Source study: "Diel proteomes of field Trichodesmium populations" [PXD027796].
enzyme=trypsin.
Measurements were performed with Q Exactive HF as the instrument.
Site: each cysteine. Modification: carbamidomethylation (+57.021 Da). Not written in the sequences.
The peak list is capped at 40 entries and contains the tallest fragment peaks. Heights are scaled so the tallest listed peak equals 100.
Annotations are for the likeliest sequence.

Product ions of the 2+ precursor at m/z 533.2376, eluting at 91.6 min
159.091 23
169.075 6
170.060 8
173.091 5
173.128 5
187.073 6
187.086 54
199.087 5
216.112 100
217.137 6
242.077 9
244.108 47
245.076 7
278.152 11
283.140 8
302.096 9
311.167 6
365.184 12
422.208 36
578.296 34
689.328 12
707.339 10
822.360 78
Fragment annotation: 278.152: y2 | 365.184: y3 | 422.208: y4 | 578.296: y6 | 707.339: y7 | 822.360: y8 | 244.108: b2 | 689.328: y7-H2O | 216.112: a2 | 187.073: int. EG | 245.076: int. DE | 302.096: int. DEG | 159.091: W immonium
Rank 1: GWDEGVGSMK
Reliability: 99%
Other contenders: none in contention
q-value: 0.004; Neutral mass: 1064.461 Da; Order not shown by the fragments: G1-W2, G5-V6, M9-K10